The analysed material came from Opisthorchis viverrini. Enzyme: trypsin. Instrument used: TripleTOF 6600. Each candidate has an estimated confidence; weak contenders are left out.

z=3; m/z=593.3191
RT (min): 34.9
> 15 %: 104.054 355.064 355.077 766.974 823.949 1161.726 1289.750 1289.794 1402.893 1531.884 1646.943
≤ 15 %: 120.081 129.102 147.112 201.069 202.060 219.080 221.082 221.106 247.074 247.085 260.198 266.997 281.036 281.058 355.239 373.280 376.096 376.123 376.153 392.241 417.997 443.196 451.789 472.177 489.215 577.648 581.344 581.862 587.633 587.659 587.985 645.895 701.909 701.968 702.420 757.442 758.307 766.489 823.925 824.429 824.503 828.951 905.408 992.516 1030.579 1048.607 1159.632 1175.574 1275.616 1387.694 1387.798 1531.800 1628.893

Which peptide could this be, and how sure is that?
MDELQLFRGDTVLIK
Confidence in the match: 99%
Other possibilities: none

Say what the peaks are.
immonium M 104.05, immonium F 120.08, y1-H2O+ 129.10, y1+ 147.11, a2+ 219.08, b2+ 247.07, y2+ 260.20, y3+ 373.28, b3+ 376.12, y10++ 581.34, y13-H2O++ 757.44, y14++ 823.95, y9+ 1048.61, y11+ 1289.75, b12-H2O+ 1387.69, y13+ 1531.88, y14-H2O+ 1628.89, y14+ 1646.94

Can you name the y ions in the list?
y1, y2, y3, y9, y10, y11, y13 and y14.

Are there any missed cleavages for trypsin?
1, on the C-terminal side of R8.